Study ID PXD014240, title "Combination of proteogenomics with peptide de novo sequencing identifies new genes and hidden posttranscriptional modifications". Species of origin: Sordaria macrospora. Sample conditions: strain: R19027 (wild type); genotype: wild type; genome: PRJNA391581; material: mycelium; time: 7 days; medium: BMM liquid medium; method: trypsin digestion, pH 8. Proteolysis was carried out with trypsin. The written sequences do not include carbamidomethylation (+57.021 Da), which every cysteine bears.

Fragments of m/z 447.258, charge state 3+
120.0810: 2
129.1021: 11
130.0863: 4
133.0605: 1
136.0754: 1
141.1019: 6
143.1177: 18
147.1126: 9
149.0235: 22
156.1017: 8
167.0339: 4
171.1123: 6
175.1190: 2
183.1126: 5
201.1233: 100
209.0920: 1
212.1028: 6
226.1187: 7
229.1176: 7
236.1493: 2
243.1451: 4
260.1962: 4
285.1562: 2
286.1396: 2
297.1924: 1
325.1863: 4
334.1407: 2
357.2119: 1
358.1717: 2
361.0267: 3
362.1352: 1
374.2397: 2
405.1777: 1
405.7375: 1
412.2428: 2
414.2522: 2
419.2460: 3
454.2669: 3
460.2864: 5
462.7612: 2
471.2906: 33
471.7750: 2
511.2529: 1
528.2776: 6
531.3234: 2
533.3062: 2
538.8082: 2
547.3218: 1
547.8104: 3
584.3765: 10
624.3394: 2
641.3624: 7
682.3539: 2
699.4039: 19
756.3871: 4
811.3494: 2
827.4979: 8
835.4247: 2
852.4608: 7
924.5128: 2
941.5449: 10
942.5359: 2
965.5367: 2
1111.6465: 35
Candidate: DIGINKDLPNIK 99%
Chemical formula: C59H102N16O19
Monoisotopic mass: 1338.7507 Da
Neutral mass: 1338.752 Da
Residues the ladder does not order: D1-I2
Assignments: 147.11 (y1), 260.20 (y2), 374.24 (y3), 471.29 (y4), 236.15 (y4²⁺), 584.38 (y5), 699.40 (y6), 827.50 (y7), 414.25 (y7²⁺), 941.54 (y8), 1111.65 (y10), 229.12 (b2), 286.14 (b3), 641.36 (b6), 756.39 (b7), 129.10 (y1-H2O), 130.09 (y1-NH3), 357.21 (y3-NH3), 454.27 (y4-NH3), 405.74 (y7-NH3²⁺), 924.51 (y8-NH3), 462.76 (y8-NH3²⁺), 547.32 (y10-H2O²⁺), 547.81 (y10-NH3²⁺), 624.34 (b6-NH3), 201.12 (a2), 143.12 (IG-CO internal), 171.11 (IG internal), 212.10 (PN internal), 243.15 (NK internal), 285.16 (GIN internal), 325.19 (LPN internal), 358.17 (NKD internal)